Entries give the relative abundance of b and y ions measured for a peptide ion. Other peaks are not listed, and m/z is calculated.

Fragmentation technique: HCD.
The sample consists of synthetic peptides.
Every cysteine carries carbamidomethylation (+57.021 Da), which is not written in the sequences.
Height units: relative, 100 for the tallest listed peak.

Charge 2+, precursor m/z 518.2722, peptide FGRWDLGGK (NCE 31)
889.432 = 22 (b8)
832.410 = 21 (b7)
775.389 = 15 (b6)
675.346 = 3 (y6)
662.305 = 100 (b5)
547.278 = 5 (b4)
489.267 = 3 (y5)
374.240 = 51 (y4)
361.198 = 2 (b3)
331.656 = 1 (b5++)
261.156 = 32 (y3)
204.134 = 24 (y2)
147.113 = 21 (y1)

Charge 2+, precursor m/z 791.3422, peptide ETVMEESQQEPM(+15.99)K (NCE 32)
1351.587 = 4 (y11)
1252.518 = 28 (y10)
1121.478 = 32 (y9)
992.435 = 28 (y8)
863.393 = 30 (y7)
776.361 = 5 (y6)
719.292 = 3 (b6)
648.302 = 11 (y5)
626.763 = 1 (y10++)
590.249 = 4 (b5)
520.244 = 16 (y4)
461.206 = 8 (b4)
391.201 = 100 (y3)
330.166 = 26 (b3)
294.148 = 26 (y2)
231.098 = 19 (b2)
147.113 = 18 (y1)

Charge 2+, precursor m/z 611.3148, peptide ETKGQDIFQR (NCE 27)
1047.510 = 3 (b9)
991.532 = 13 (y8)
863.437 = 100 (y7)
806.416 = 16 (y6)
772.384 = 2 (b7)
678.357 = 28 (y5)
659.299 = 7 (b6)
563.330 = 27 (y4)
546.793 = 47 (y9++)
544.273 = 4 (b5)
496.270 = 82 (y8++)
450.246 = 24 (y3)
416.214 = 4 (b4)
359.193 = 3 (b3)
303.178 = 8 (y2)
231.098 = 3 (b2)
175.119 = 12 (y1)

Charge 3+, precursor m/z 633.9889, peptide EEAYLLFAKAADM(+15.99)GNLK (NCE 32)
1294.682 = 3 (y12)
1181.598 = 12 (y11)
1034.530 = 21 (y10)
963.493 = 24 (y9)
885.958 = 3 (y16++)
835.398 = 62 (y8)
821.437 = 33 (y15++)
785.919 = 28 (y14++)
764.361 = 31 (y7)
704.387 = 74 (y13++)
693.324 = 17 (y6)
647.845 = 100 (y12++)
606.277 = 2 (b5)
591.303 = 86 (y11++)
578.297 = 43 (y5)
517.769 = 37 (y10++)
493.193 = 3 (b4)
482.250 = 35 (y9++)
431.261 = 7 (y4)
374.240 = 16 (y3)
330.130 = 16 (b3)
260.197 = 10 (y2)
259.092 = 33 (b2)
147.113 = 18 (y1)

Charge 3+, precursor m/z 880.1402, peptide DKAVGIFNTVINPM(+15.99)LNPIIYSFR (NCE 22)
1743.910 = 2 (b16)
1629.867 = 1 (b15)
1593.846 = 1 (y13)
1480.762 = 5 (y12)
1366.719 = 13 (y11)
1272.695 = 33 (b12)
1269.666 = 2 (y10)
1158.652 = 13 (b11)
1122.631 = 8 (y9)
1115.601 = 1 (b20++)
1113.093 = 1 (y19++)
1045.568 = 11 (b10)
1034.069 = 3 (b19++)
1028.040 = 4 (y17++)
1009.547 = 20 (y8)
977.527 = 3 (b18++)
946.499 = 3 (b9)
920.985 = 1 (b17++)
895.504 = 46 (y7)
872.459 = 20 (b16++)
846.961 = 2 (y14++)
845.452 = 2 (b8)
815.437 = 10 (b15++)
798.451 = 5 (y6)
797.427 = 4 (y13++)
758.895 = 8 (b14++)
740.884 = 19 (y12++)
731.409 = 3 (b7)
685.367 = 15 (y5)
683.863 = 100 (y11++)
636.851 = 8 (b12++)
584.340 = 11 (b6)
579.830 = 3 (b11++)
572.283 = 14 (y4)
523.287 = 3 (b10++)
505.277 = 4 (y8++)
473.753 = 2 (b9++)
448.255 = 12 (y7++)
414.235 = 4 (b4)
409.219 = 7 (y3)
322.187 = 2 (y2)
315.166 = 2 (b3)
244.129 = 1 (b2)
175.119 = 1 (y1)

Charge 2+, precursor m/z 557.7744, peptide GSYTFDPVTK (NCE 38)
970.488 = 3 (y8)
807.425 = 26 (y7)
706.377 = 22 (y6)
559.309 = 16 (y5)
444.282 = 100 (y4)
409.172 = 3 (b4)
347.229 = 6 (y3)
308.124 = 1 (b3)
248.160 = 45 (y2)
147.113 = 9 (y1)
145.061 = 6 (b2)

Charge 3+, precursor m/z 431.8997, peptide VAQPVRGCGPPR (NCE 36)
643.298 = 20 (y6)
597.812 = 39 (y11++)
586.277 = 4 (y5)
562.293 = 20 (y10++)
498.264 = 100 (y9++)
449.737 = 8 (y8++)
426.246 = 12 (y4)
400.203 = 10 (y7++)
299.171 = 2 (b3)
272.172 = 5 (y2)
175.119 = 11 (y1)
171.113 = 12 (b2)

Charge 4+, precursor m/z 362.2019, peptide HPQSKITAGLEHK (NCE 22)
755.405 = 6 (y7)
654.357 = 12 (y6)
583.320 = 29 (y5)
581.814 = 6 (b11++)
526.298 = 12 (y4)
517.293 = 6 (b10++)
460.751 = 41 (b9++)
450.210 = 6 (b4)
436.914 = 100 (y12+++)
434.748 = 12 (y8++)
433.898 = 6 (b12+++)
432.240 = 12 (b8++)
413.214 = 41 (y3)
396.722 = 24 (b7++)
388.212 = 6 (b11+++)
378.206 = 24 (y7++)
292.164 = 12 (y5++)
284.172 = 18 (y2)
263.653 = 6 (y4++)
235.119 = 12 (b2)
147.113 = 12 (y1)
142.589 = 6 (y2++)

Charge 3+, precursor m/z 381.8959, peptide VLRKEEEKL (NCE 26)
884.484 = 13 (b7)
775.420 = 2 (y6)
755.441 = 8 (b6)
647.325 = 2 (y5)
626.398 = 2 (b5)
522.806 = 100 (y8++)
518.282 = 3 (y4)
506.793 = 39 (b8++)
497.356 = 6 (b4)
466.264 = 32 (y7++)
442.745 = 6 (b7++)
389.239 = 4 (y3)
378.224 = 3 (b6++)
369.261 = 3 (b3)
313.703 = 6 (b5++)
260.197 = 8 (y2)
213.160 = 2 (b2)
132.102 = 11 (y1)

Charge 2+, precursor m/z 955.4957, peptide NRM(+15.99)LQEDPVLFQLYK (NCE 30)
1600.815 = 7 (b13)
1487.731 = 15 (b12)
1359.673 = 22 (b11)
1212.604 = 26 (b10)
1122.619 = 7 (y9)
1099.520 = 41 (b9)
1007.592 = 81 (y8)
903.399 = 100 (b7)
811.471 = 22 (y6)
800.911 = 22 (b13++)
788.372 = 4 (b6)
744.369 = 19 (b12++)
698.387 = 37 (y5)
680.340 = 30 (b11++)
606.806 = 41 (b10++)
551.319 = 19 (y4)
550.264 = 22 (b9++)
500.729 = 22 (b8++)
423.260 = 37 (y3)
310.176 = 78 (y2)
271.151 = 4 (b2)
147.113 = 22 (y1)

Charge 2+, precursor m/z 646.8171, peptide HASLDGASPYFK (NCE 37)
1155.568 = 6 (y11)
1084.531 = 11 (y10)
999.453 = 6 (b10)
997.499 = 3 (y9)
884.415 = 6 (y8)
836.390 = 1 (b9)
769.388 = 12 (y7)
739.337 = 23 (b8)
712.366 = 2 (y6)
652.305 = 12 (b7)
641.329 = 13 (y5)
581.268 = 7 (b6)
554.297 = 55 (y4)
524.246 = 11 (b5)
457.245 = 10 (y3)
409.219 = 4 (b4)
370.172 = 3 (b8++)
296.135 = 12 (b3)
294.181 = 52 (y2)
209.103 = 100 (b2)
147.113 = 25 (y1)

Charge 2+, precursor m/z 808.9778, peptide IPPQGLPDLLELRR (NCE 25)
1442.837 = 9 (b13)
1406.811 = 17 (y12)
1309.759 = 2 (y11)
1181.700 = 3 (y10)
1173.651 = 7 (b11)
1044.609 = 2 (b10)
1011.595 = 10 (y8)
818.441 = 42 (b8)
799.515 = 52 (y6)
752.436 = 100 (y13++)
703.909 = 49 (y12++)
606.361 = 15 (b6)
591.354 = 2 (y10++)
493.277 = 5 (b5)
444.304 = 8 (y3)
436.255 = 2 (b4)
331.220 = 1 (y2)
211.144 = 10 (b2)
175.119 = 19 (y1)

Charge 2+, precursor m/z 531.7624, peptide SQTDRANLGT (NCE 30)
943.459 = 22 (b9)
886.438 = 45 (b8)
847.427 = 100 (y8)
773.354 = 65 (b7)
746.379 = 15 (y7)
659.311 = 9 (b6)
631.352 = 6 (y6)
588.274 = 6 (b5)
472.233 = 6 (b9++)
443.723 = 10 (b8++)
387.180 = 19 (b7++)
317.146 = 5 (b3)
290.171 = 5 (y3)
216.098 = 62 (b2)
177.087 = 25 (y2)
120.066 = 27 (y1)

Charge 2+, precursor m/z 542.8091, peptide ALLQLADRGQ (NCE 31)
938.542 = 2 (b9)
900.490 = 33 (y8)
881.520 = 2 (b8)
787.406 = 50 (y7)
659.347 = 100 (y6)
546.263 = 76 (y5)
539.355 = 3 (b5)
475.226 = 20 (y4)
450.749 = 6 (y8++)
426.271 = 13 (b4)
394.206 = 5 (y7++)
360.199 = 8 (y3)
298.213 = 16 (b3)
273.635 = 3 (y5++)
204.098 = 2 (y2)
185.128 = 50 (b2)
147.076 = 3 (y1)